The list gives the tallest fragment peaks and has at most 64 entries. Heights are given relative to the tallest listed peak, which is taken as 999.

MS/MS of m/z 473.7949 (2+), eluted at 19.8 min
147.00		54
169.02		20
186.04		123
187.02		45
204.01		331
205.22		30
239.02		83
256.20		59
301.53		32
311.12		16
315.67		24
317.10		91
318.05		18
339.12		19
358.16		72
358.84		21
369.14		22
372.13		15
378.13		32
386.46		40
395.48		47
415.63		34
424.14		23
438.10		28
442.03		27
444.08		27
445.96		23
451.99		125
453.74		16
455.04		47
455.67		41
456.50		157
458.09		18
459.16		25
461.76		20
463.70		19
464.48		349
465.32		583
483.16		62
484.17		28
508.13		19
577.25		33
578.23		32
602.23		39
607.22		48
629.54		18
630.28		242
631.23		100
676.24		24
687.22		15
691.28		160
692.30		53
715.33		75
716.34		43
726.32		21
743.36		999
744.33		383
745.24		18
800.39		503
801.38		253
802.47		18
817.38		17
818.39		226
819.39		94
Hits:
1. VRLNFLGK, 99%
Modifications: none; Chemical formula: C44H75N13O10; Calculated monoisotopic mass: 945.5760 Da; Error: -0.8 ppm; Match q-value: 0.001; Protein match: Outer membrane protein U (ompU, P0C6Q6); Taxon: Vibrio cholerae
Fragment matches: 147.00: y1; 186.04: y2-H2O; 204.01: y2; 239.02: b2-NH3; 256.20: b2; 317.10: y3; 369.14: b3; 424.14: y7²⁺; 464.48: precursor-H2O²⁺; 483.16: b4; 602.23: a5; 630.28: b5; 631.23: b5 isotope; 691.28: y6; 692.30: y6 isotope; 715.33: a6; 726.32: b6-NH3; 743.36: b6; 744.33: b6 isotope; 800.39: b7; 801.38: b7 isotope

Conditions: The sample was sourced from Vibrio cholerae. Pooled culture supernatants (20 µg protein) run on 10% Bis-Tris gel, cut into ten segments, reduced, alkylated, trypsin-digested; nanoLC-MS/MS on NanoAcquity with LTQ Orbitrap Velos, data-dependent top-15 acquisition. Experimental condition: strain: N16961 (El Tor O1); material: culture supernatant; genotype: wild type; medium: LB broth; fraction: gel segment 10. Digestion protease: trypsin. Tandem mass spectra were obtained on LTQ Orbitrap Velos. Fragments were measured at unit resolution, so match them within 0.5 m/z.